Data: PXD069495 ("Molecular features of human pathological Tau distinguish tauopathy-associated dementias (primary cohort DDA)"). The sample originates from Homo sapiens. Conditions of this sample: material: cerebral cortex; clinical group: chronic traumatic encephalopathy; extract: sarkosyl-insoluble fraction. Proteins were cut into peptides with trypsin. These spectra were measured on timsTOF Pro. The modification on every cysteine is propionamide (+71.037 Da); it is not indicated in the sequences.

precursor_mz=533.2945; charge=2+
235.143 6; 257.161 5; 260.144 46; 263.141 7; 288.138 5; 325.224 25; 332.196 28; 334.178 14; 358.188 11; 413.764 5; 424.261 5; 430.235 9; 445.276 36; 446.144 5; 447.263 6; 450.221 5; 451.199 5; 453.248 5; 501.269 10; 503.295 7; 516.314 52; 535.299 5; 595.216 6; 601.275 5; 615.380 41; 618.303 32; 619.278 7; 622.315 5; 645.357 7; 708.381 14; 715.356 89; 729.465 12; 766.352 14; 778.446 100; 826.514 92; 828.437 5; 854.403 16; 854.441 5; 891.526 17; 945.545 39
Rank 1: CIYVAIGQK
Conf.: firm
Chemical formula: C48H80N12O13S
Monoisotopic mass: 1064.5689 Da
Precursor mass error: +5.2 ppm
Bond coverage: 6 of 8
Peptide ends: one end was not made by the enzyme
Interpreted peaks:
int(YV-28) 235.143
y2-18 257.161
a2 260.144
int(YV) 263.141
b2 288.138
y3 332.196
int(YVA) 334.178
y4 445.276
int(IYVA) 447.263
b3 451.199
y5 516.314
y6 615.380
y7 778.446
y8 891.526